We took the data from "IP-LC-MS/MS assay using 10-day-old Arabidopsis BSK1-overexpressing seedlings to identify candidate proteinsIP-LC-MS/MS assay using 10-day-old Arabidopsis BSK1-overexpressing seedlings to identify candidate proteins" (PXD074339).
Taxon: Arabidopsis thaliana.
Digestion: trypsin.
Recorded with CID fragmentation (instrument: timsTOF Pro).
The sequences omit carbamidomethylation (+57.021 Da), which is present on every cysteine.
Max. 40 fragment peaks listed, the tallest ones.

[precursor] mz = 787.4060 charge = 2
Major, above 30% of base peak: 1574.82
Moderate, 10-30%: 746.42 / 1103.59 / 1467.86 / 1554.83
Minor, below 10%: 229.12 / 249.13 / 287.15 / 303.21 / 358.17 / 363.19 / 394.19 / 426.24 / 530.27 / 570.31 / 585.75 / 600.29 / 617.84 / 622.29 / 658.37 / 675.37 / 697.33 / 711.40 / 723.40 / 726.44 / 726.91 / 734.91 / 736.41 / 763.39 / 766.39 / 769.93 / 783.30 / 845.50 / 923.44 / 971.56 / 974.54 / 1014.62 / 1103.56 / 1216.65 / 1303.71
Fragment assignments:
b3: 358.17
y3: 363.19
b5: 600.29
y12++: 658.37
y6: 675.37
y7: 746.42
y8: 845.50
y10: 1103.56
y11: 1216.65
Peptide call: EEVIEEVASPKSEK
Est. probability: 99%
Modified residues: none
Molecular formula: C67H112N16O27
Intensity explained: 20%
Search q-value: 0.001
Order taken from the database: S9-K11, S12-K14